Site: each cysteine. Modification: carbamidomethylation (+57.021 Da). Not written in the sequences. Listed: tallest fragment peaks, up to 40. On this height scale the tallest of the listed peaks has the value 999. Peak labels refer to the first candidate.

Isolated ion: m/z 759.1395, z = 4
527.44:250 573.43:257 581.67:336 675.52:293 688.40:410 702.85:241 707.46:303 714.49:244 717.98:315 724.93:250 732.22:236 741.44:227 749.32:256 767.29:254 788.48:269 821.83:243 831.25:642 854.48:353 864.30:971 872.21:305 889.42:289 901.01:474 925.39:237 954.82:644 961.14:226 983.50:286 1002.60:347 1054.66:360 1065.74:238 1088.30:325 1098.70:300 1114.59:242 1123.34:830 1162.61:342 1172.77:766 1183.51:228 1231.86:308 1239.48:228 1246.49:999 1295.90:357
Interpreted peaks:
1246.49 → y(22) 2+
864.30 → y(23) 3+
1123.34 → y(20) 2+
1172.77 → y(21) 2+
954.82 → y(26) 3+
831.25 → y(22) 3+
1054.66 → y(9)
1295.90 → y(23) 2+
854.48 → y(7)
983.50 → y(8)
749.32 → y(20) 3+ or y(6)-H2O
767.29 → y(6)
714.49 → y(12) 2+
1183.51 → y(10)
Candidate peptides:
#1 TADGVVFVAMSRPSSTLMEAESIEKLHK - highly likely
PTMs: none
Formula: C131H217N35O43S2
Error: -0.7 ppm
Precursor neutral mass: 3032.529 Da

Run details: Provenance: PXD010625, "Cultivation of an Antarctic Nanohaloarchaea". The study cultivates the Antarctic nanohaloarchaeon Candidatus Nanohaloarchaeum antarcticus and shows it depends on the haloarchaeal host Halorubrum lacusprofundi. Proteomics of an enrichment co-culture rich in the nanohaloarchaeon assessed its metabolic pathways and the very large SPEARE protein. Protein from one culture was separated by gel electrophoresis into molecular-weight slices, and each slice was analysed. Sample details: run type: fraction series; organism: Candidatus Nanohaloarchaeum antarcticus with Halorubrum lacusprofundi (enrichment co-culture); material: cells (whole cell protein extract); extract: SDS-PAGE gel slice, in-gel trypsin digest; fraction: gel slice below 52 kDa. Cleavage enzyme: trypsin. Instrument = Orbitrap Fusion Lumos. MS2 resolution: low (0.5 m/z tolerance).